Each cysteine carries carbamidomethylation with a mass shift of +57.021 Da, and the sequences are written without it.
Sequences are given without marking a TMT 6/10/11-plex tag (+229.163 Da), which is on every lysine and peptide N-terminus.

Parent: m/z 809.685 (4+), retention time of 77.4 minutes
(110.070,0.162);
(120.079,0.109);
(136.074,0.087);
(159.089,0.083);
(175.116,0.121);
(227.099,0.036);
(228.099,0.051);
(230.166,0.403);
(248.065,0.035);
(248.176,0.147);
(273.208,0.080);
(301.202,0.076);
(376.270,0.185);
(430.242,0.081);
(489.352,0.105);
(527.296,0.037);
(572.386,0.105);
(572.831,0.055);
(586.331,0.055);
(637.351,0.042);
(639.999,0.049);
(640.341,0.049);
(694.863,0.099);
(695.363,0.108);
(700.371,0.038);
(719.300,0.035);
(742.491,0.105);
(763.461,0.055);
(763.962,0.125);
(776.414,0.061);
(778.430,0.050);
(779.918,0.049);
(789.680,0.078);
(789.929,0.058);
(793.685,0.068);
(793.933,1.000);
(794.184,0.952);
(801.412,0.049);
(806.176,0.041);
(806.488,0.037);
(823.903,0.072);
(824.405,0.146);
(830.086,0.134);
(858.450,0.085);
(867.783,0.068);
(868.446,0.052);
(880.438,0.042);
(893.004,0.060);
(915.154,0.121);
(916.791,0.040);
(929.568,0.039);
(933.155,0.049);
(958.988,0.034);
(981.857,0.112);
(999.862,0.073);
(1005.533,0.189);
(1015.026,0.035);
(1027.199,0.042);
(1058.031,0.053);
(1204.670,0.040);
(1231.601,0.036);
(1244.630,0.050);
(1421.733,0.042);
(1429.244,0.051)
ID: AEGVNSKEDEELRQSLWGLM(ox)IK
Chance of being right: 0.99
Modified residues: oxidation on M20
Chemical formula: C133[13C]12H238N33[15N]3O44S
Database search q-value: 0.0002
Organism: Mus musculus
Order not shown by the fragments: G3-V4, S6-K7, R13-W17, G18-M20
Annotated peaks: 159.089: W immonium | 230.166: intact tag | 273.208: a1 | 301.202: b1 | 376.270: y1 | 430.242: b2 | 489.352: y2 | 572.386: y3-CH4SO | 572.831: b7^2 | 586.331: b4 | 637.351: b8^2 | 694.863: b9^2 | 695.363: b9^2 isotope | 700.371: b5 | 742.491: y5-CH4SO | 793.685: prec-CH4SO^4 | 806.488: y5 | 823.903: b11^2 | 880.438: b12^2 | 1421.733: b21-H2O^2

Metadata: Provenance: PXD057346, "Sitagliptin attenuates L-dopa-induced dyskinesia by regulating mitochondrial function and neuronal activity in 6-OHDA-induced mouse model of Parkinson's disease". The sample material stems from Mus musculus. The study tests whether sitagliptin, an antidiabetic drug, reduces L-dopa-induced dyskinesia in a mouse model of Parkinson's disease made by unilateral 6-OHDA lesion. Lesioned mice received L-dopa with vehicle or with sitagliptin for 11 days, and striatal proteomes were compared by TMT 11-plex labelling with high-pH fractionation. Cleavage enzyme: trypsin. Instrument: Orbitrap Exploris 240; fragmentation: HCD.